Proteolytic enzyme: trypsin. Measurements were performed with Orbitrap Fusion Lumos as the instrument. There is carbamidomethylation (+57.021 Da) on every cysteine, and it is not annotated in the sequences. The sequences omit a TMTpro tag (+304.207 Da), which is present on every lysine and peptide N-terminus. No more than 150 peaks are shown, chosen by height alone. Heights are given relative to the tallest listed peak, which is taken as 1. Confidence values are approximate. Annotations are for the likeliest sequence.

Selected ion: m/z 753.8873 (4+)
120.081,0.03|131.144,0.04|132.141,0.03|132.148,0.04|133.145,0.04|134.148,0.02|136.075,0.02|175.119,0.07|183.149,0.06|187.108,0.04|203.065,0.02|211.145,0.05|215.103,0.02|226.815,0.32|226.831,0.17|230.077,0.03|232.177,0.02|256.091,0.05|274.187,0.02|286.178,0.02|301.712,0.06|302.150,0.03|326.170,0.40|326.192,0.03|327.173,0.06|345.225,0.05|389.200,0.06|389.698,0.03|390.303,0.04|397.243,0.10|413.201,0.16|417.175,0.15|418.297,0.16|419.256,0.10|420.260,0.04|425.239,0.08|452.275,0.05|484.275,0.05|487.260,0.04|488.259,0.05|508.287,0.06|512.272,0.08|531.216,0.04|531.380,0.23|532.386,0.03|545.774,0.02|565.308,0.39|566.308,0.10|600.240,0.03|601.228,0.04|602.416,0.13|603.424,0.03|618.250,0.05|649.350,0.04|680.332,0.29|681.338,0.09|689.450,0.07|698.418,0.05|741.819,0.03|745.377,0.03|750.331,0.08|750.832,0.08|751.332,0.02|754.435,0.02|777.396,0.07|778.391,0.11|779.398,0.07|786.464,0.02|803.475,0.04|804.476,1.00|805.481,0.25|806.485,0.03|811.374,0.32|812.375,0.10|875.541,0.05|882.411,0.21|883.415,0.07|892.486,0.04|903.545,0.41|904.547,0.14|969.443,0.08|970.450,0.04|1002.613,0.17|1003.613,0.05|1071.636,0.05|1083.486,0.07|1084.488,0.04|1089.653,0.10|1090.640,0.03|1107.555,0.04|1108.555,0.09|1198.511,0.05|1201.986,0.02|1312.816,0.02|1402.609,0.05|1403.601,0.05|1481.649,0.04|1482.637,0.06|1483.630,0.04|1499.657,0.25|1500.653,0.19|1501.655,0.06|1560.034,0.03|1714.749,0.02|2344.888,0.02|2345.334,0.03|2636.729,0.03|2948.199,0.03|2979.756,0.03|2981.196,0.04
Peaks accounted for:
m/z 175.119: y1+
m/z 274.187: y2+
m/z 345.225: y3+
m/z 508.287: y4+
m/z 565.308: y5+
m/z 680.332: y6+
m/z 811.374: y7+
m/z 882.411: y8+
m/z 969.443: y9+
m/z 1083.486: y10+
m/z 1198.511: y11+
m/z 1402.609: y13+
m/z 1499.657: y14+
m/z 750.331: y14++
m/z 418.297: b1+
m/z 531.380: b2+
m/z 602.416: b3+
m/z 689.450: b4+
m/z 804.476: b5+
m/z 903.545: b6+
m/z 1002.613: b7+
m/z 1089.653: b8+
m/z 1481.649: y14-H2O+
m/z 1482.637: y14-NH3+
m/z 741.819: y14-NH3++
m/z 786.464: b5-H2O+
m/z 1071.636: b8-H2O+
m/z 390.303: a1+
m/z 183.149: int PL-CO
m/z 187.108: int VS
m/z 203.065: int SD
m/z 211.145: int PL
m/z 215.103: int DV
m/z 230.077: int DN
m/z 302.150: int PGF
m/z 326.170: int PLD
m/z 397.243: int VSPL
m/z 413.201: int SPLD
m/z 417.175: int PGFD
m/z 425.239: int PLDV
m/z 531.216: int PGFDN
m/z 618.250: int PGFDNS
m/z 120.081: imm F
m/z 136.075: imm Y
m/z 131.144: reporter ion
m/z 132.141: reporter ion
m/z 132.148: reporter ion
m/z 133.145: reporter ion
m/z 134.148: reporter ion
m/z 327.173: int PLD isotope
m/z 532.386: b2+ isotope
m/z 566.308: y5+ isotope
m/z 603.424: b3+ isotope
m/z 681.338: y6+ isotope
m/z 750.832: y14++ isotope
m/z 751.332: y14++ 2nd isotope
m/z 805.481: b5+ isotope
m/z 806.485: b5+ 2nd isotope
m/z 812.375: y7+ isotope
m/z 883.415: y8+ isotope
m/z 904.547: b6+ isotope
m/z 970.450: y9+ isotope
m/z 1003.613: b7+ isotope
m/z 1084.488: y10+ isotope
m/z 1403.601: y13+ isotope
m/z 1483.630: y14-NH3+ isotope
m/z 1500.653: y14+ isotope
m/z 1501.655: y14+ 2nd isotope
Best candidate: ILASDVVSPLDVPGFDNSAMDGYAVR (99%)
Modified residues: only the fixed ones
Chemical formula: C127[13C]7H211N31[15N]2O43S
Theoretical neutral mass: 3011.5235 Da
Matched intensity: 77%
Bonds covered: 21 of 25
Measured neutral mass: 3011.520 Da